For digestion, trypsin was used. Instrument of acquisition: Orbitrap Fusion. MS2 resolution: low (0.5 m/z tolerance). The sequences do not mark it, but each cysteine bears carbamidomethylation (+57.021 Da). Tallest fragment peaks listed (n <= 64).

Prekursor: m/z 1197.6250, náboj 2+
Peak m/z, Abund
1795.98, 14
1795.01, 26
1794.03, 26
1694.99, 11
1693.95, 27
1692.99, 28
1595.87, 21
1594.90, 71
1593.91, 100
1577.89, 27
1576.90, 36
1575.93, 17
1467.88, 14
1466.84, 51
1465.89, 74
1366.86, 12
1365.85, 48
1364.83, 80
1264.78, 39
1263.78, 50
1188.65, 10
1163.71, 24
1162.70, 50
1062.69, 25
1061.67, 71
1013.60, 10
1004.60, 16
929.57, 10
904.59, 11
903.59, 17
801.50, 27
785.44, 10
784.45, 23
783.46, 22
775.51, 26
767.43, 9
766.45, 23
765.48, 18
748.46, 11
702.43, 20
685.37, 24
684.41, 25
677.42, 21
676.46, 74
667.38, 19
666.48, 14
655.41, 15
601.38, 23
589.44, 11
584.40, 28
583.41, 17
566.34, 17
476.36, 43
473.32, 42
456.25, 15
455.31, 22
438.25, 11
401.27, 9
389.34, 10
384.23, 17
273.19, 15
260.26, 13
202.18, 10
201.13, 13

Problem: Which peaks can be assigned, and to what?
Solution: {"389.34": "y3 +EIK", "476.36": "y4 +S", "589.44": "y5 +L", "676.46": "y6 +S", "775.51": "y7 +V", "903.59": "y8 +Q", "1004.60": "y9 +T", "1061.67": "y10 +G", "1162.70": "y11 +T", "1263.78": "y12 +T", "1364.83": "y13 +T", "1465.89": "y14 +T", "1593.91": "y15 +Q", "1692.99": "y16 +V", "1794.03": "y17 +T", "201.13": "b2 +SL", "473.32": "b5 +SNA", "601.38": "b6 +Q", "702.43": "b7 +T", "801.50": "b8 +V", "929.57": "b9 +Q", "1575.93": "y15-H2O", "1576.90": "y15-NH3", "384.23": "b4-H2O", "455.31": "b5-H2O", "583.41": "b6-H2O", "584.40": "b6-NH3", "684.41": "b7-H2O", "783.46": "b8-H2O", "784.45": "b8-NH3", "1013.60": "b10-NH3", "260.26": "y2 or a3", "1188.65": "precursor-H2O(2+)", "677.42": "y6 13C", "785.44": "b8-NH3 13C", "904.59": "y8 13C", "1062.69": "y10 13C", "1163.71": "y11 13C", "1264.78": "y12 13C", "1365.85": "y13 13C", "1466.84": "y14 13C", "1577.89": "y15-NH3 13C", "1594.90": "y15 13C", "1693.95": "y16 13C", "1795.01": "y17 13C"}

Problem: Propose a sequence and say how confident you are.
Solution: SLSNAQTVQTTTTGTQVSLSEIK
Match confidence: 0.99
Not ruled out: none close

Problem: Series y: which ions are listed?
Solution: y3, y4, y5, y6, y7, y8, y9, y10, y11, y12, y13, y14, y15, y16 and y17.

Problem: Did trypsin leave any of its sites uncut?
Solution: None present.

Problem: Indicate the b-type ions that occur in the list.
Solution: b2, b5, b6, b7, b8 and b9.

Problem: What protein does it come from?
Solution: Uncharacterized protein (Nmar_1738, A9A2V7), residues 73 to 95.